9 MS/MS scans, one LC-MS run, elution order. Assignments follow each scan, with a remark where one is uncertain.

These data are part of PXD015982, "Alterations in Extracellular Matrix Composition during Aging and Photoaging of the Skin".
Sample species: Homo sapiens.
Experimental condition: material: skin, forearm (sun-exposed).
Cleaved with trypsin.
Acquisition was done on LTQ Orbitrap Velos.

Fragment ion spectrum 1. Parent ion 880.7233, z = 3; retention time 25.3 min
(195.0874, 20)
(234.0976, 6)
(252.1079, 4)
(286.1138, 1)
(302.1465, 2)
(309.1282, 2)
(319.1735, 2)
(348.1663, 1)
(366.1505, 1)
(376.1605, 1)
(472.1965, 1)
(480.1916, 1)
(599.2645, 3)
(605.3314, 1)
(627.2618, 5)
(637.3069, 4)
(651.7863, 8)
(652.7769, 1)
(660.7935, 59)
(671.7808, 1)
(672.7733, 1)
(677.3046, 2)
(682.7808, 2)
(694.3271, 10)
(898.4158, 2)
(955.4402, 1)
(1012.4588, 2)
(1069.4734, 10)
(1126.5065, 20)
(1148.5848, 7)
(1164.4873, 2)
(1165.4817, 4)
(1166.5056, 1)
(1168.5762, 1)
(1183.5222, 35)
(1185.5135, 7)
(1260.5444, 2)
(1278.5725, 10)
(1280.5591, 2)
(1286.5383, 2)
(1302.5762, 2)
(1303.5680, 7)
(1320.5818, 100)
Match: not identified
Neutral mass: 2639.148 Da

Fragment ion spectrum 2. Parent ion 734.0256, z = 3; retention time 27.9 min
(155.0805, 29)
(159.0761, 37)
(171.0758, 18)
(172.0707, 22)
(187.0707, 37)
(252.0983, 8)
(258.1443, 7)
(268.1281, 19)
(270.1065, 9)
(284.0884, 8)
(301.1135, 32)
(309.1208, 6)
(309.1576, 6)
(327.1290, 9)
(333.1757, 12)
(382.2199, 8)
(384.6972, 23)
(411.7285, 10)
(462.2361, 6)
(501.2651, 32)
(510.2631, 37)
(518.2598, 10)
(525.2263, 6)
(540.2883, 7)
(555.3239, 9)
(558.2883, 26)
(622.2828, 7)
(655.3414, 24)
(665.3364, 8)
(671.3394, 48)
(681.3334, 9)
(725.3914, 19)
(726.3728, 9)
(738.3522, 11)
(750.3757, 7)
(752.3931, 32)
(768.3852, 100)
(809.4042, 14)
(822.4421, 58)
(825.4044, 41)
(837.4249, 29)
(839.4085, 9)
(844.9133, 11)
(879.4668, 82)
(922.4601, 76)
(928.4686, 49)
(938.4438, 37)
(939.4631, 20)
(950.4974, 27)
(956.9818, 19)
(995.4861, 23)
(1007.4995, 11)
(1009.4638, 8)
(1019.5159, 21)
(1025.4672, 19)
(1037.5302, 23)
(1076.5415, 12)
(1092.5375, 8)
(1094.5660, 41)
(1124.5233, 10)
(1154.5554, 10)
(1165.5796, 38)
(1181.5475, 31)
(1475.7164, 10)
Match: GETGPAGRP(ox)GEVGPPGPP(ox)GPAGEK
How sure: toss-up, 60%
Other candidates: GETGPAGRP(ox)GEVGPPGP(ox)PGPAGEK (long shot, 5%)
Neutral mass: 2199.055 Da
Peak assignments (first sequence):
ion	m/z
y8	768.3852
y10	922.4601
y20++	928.4686
y7	671.3394
y9	825.4044
b2	187.0707
y11++	510.2631
a2	159.0761
y5	501.2651
b13	1181.5475
int. GP	155.0805
y6	558.2883
y8++	384.6972
y11	1019.5159
b11	1025.4672
y21++	956.9818
int. GPP(ox)	268.1281
int. P(ox)G	171.0758
y3	333.1757
y12	1076.5415
y22++	1007.4995
b12	1124.5233
b3-H2O	270.1065
b4-H2O	327.1290
y15++	681.3334
b9	839.4085
int. PAGR	382.2199
y8-H2O	750.3757
y2-H2O	258.1443
int. PPGPP(ox)	462.2361
int. GPPG	309.1576
int. P(ox)GPAGE	525.2263

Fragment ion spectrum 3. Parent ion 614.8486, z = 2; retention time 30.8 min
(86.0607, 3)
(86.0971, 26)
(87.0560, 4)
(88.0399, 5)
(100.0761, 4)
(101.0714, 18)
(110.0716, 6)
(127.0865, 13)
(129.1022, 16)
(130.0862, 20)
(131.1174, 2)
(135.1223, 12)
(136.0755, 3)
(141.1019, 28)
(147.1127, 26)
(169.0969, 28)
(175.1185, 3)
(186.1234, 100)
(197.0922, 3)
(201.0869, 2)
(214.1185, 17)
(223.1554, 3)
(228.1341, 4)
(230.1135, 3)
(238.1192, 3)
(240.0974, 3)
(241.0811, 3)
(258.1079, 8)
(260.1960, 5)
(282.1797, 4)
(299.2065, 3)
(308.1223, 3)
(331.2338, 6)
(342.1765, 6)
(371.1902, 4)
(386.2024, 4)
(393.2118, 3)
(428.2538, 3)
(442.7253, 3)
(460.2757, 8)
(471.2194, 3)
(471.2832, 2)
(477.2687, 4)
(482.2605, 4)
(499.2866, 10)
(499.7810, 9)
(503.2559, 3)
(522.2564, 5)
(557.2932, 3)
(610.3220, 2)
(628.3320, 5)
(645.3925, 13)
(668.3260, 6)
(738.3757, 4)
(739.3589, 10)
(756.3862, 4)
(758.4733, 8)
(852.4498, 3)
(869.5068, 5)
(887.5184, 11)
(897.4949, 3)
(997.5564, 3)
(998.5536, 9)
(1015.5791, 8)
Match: NVQELK(cam)EAIK
How sure: likely, 75%
Neutral mass: 1227.683 Da
Peak assignments:
ion	m/z
a2	186.1234
imm. L/I	86.0971
y1	147.1127
y1-NH3	130.0862
imm. Q	101.0714
b2	214.1185
y1-H2O	129.1022
y5	645.3925
y7	887.5184
y8-H2O++	499.2866
y8-NH3++	499.7810
y8-NH3	998.5536
y8	1015.5791
y4	460.2757
y6	758.4733
int. QE	258.1079
b3	342.1765
y3	331.2338
y2	260.1960
y7-H2O	869.5068
int. K(cam)EA	386.2024
a1	87.0560
int. VQ	228.1341
int. QEL	371.1902
int. QE-CO	230.1135
int. QE-H2O	240.0974
int. ELK(cam)E	557.2932
b2-NH3	197.0922
b4	471.2194
int. LK(cam)	299.2065
int. EA	201.0869

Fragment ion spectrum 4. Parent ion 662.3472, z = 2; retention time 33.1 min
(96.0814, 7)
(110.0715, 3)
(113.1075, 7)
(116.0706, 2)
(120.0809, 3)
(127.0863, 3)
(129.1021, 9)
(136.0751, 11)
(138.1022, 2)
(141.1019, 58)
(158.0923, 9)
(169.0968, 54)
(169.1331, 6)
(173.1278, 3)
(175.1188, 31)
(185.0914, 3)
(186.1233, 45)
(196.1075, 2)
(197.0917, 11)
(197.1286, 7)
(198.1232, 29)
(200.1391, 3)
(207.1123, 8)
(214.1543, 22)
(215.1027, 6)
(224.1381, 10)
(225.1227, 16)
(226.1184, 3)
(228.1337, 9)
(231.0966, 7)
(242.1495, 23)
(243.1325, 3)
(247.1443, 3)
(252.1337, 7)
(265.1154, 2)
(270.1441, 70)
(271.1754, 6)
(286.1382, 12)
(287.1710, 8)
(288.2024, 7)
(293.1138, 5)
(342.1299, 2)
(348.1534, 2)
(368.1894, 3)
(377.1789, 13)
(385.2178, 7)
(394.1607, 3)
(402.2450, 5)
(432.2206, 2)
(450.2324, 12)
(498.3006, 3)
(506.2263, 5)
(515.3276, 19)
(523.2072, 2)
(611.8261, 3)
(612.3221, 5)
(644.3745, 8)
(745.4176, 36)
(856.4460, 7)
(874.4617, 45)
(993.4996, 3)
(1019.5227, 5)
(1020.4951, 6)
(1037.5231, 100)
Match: TK(cam)YETELNLR
How sure: very likely, 90%
Mods: carbamidomethylation on K2
Explained intensity: 54%
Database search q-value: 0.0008
Neutral mass: 1322.680 Da
Peak assignments:
ion	m/z
y8	1037.5231
b2-NH3	270.1441
y7	874.4617
y6	745.4176
y1	175.1188
y4	515.3276
int. EL-H2O	225.1227
b3	450.2324
imm. Y	136.0751
y1-NH3	158.0923
int. LN	228.1337
y5	644.3745
b2	287.1710
y3-NH3	385.2178
y7-H2O	856.4460
int. ET	231.0966
y2	288.2024
y8-NH3	1020.4951
y2-NH3	271.1754
y3	402.2450
int. YE	293.1138
y8-H2O	1019.5227
int. LN-CO	200.1391
y9++	611.8261
int. YET	394.1607
int. EL	243.1325
y4-NH3	498.3006
int. YE-CO	265.1154
b3-H2O	432.2206

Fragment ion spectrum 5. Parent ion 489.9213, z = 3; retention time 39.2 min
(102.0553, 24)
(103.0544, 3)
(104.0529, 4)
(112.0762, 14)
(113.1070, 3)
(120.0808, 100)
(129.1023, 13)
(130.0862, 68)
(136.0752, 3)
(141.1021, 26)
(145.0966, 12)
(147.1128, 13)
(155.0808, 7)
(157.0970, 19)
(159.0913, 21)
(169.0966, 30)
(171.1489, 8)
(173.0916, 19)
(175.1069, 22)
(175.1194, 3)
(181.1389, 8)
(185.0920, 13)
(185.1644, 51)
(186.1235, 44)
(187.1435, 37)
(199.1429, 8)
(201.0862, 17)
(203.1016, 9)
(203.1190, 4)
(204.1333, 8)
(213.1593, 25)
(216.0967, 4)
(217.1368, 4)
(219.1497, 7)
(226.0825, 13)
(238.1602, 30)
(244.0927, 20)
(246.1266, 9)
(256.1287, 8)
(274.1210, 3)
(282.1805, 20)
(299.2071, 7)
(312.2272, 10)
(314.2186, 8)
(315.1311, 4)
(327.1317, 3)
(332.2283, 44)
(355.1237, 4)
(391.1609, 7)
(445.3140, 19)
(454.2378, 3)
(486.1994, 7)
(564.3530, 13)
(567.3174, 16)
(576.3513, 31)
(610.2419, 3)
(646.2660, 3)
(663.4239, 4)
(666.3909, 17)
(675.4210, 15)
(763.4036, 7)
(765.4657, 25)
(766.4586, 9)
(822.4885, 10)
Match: TTAENEFVMLK(cam)K
How sure: likely, 75%
Neutral mass: 1466.742 Da
Peak assignments:
ion	m/z
imm. F	120.0808
y1-NH3	130.0862
y2	332.2283
y4	576.3513
imm. E	102.0553
a2	175.1069
y3	445.3140
y5	675.4210
b2-H2O	185.0920
y1-H2O	129.1023
y1	147.1128
y6	822.4885
b2	203.1016
y2-H2O	314.2186
b3-H2O	256.1287
int. NEF	391.1609
int. AEN	315.1311
imm. M	104.0529
b6	646.2660

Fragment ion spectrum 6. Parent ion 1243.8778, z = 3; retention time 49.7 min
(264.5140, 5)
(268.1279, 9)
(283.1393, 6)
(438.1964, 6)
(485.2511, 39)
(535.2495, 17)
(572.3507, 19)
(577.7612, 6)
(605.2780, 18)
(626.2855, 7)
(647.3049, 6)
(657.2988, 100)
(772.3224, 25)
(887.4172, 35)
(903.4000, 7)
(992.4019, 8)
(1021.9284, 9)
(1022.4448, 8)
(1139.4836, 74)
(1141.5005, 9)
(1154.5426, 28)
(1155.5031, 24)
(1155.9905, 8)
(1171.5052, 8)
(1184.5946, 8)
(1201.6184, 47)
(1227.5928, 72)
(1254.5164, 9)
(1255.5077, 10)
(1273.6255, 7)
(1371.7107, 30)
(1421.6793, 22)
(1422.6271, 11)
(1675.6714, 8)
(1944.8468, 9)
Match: GPQGHQGPAGP(ox)PGPP(ox)GPP(ox)GPP(ox)GVSGGGYDFGYDGDFYR
How sure: long shot, 15%
Other candidates: GPQGHQGPAGPP(ox)GPP(ox)GP(ox)P(ox)GPPGVSGGGYDFGYDGDFYR (long shot, 15%)
Neutral mass: 3728.612 Da
Peak assignments (first sequence):
ion	m/z
y5	657.2988
y9	1139.4836
y3	485.2511
b10	887.4172
b13	1154.5426
y6	772.3224
b16	1421.6793
b6	605.2780
int. P(ox)PGPP(ox)G	535.2495
y10	1254.5164
int. GP(ox)P	268.1279
y15	1675.6714
y8	992.4019
b14++	626.2855
int. P(ox)GPP(ox)G	438.1964
b13++	577.7612
b3	283.1393

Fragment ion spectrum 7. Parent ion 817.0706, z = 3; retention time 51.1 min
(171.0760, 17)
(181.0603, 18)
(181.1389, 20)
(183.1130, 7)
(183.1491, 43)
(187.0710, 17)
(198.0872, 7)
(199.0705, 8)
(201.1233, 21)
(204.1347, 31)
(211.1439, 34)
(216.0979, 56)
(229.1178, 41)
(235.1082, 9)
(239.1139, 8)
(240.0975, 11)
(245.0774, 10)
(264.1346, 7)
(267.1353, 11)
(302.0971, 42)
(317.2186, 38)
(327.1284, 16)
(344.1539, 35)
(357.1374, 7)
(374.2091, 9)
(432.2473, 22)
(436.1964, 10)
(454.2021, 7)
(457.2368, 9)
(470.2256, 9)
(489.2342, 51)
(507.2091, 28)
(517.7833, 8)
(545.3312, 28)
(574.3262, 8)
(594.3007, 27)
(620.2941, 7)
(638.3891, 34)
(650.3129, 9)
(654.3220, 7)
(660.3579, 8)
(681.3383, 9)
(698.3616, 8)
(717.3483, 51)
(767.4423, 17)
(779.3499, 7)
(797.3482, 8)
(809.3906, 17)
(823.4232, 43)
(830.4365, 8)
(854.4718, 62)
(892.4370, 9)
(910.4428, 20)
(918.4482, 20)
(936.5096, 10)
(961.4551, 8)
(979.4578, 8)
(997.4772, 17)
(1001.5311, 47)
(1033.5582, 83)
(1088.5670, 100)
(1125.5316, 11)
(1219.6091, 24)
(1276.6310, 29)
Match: not identified
Neutral mass: 2448.190 Da

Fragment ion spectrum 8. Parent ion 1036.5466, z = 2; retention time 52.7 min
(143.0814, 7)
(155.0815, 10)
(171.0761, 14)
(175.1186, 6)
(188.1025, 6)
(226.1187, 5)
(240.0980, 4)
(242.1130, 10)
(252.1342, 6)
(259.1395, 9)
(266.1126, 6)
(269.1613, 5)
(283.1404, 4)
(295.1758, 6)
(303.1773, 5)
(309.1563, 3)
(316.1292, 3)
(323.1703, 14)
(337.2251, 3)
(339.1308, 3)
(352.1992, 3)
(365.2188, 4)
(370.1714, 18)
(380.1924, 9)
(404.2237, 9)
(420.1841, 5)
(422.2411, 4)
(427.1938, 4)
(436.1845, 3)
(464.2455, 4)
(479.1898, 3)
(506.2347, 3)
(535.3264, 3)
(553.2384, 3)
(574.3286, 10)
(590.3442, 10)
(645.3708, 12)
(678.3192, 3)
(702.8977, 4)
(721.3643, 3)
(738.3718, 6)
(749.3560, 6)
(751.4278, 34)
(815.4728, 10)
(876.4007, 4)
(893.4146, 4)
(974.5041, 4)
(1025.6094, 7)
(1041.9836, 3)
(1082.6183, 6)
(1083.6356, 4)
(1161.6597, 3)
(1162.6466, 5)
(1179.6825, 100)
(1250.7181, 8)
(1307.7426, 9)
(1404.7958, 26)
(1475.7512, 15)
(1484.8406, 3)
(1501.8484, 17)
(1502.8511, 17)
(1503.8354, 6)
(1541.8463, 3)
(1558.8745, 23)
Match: no reliable match
Neutral mass: 2071.079 Da

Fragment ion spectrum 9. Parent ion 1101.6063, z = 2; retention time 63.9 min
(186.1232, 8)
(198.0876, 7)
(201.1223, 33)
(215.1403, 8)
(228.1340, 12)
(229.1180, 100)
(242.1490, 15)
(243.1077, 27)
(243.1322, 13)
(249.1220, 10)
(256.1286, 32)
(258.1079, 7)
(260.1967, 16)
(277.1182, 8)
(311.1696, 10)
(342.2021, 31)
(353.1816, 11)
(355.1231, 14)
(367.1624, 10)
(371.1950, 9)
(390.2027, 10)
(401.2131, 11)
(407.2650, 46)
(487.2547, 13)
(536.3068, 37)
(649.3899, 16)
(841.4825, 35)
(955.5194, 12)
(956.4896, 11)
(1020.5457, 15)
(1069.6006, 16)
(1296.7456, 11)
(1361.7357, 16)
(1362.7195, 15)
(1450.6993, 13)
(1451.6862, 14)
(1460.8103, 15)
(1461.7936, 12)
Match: VELQSK(cam)VDLLNQEIEFLK
How sure: likely, 70%
Neutral mass: 2201.198 Da
Peak assignments:
ion	m/z
b2	229.1180
y3	407.2650
y4	536.3068
b7	841.4825
a2	201.1223
b3	342.2021
int. NQ	243.1077
b9	1069.6006
y11	1361.7357
y5	649.3899
y2	260.1967
y8	1020.5457
int. LQ	242.1490
y12	1460.8103
int. EL	243.1322
int. LN	228.1340
int. ELQ-H2O	353.1816
b8	956.4896
int. QSK(cam)	401.2131
int. EF-CO	249.1220
int. IEF	390.2027
int. ELQ	371.1950
int. EF	277.1182
int. EL-CO	215.1403
int. QE	258.1079